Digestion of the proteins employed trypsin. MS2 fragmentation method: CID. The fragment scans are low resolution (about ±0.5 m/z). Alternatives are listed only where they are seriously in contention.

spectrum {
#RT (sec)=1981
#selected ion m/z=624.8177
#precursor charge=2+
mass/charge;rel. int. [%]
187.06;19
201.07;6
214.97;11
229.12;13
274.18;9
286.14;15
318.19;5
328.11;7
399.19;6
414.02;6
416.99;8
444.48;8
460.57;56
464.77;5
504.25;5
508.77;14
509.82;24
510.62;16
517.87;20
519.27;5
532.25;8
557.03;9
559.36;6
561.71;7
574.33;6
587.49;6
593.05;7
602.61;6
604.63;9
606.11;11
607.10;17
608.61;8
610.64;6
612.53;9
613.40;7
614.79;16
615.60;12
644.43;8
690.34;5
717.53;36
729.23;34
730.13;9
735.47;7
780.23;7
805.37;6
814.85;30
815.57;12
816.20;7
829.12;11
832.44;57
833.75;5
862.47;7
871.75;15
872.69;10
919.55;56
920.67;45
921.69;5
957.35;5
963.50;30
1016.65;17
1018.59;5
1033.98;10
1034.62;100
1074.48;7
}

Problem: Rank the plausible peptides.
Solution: TIAMDGTDGLVR (0.99)

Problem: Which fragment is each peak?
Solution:
ion	m/z
a2	187.06
b2	214.97
y2	274.18
b3	286.14
b4-H2O	399.19
y8++ or b4	416.99
y4	444.48
a5	504.25
y10++	517.87
b5	532.25
y5	559.36
y11++	574.33
b7	690.34
y7	717.53
b8	805.37
y8	832.44
b9	862.47
b10-H2O	957.35
y9	963.50
y10	1034.62
b11	1074.48

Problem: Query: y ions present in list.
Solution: y2, y4, y5, y7, y8, y9, y10 and y11.

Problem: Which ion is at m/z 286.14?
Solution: At m/z 286.14: b3, corresponding to the first 3 residues (TIA), charge 1+.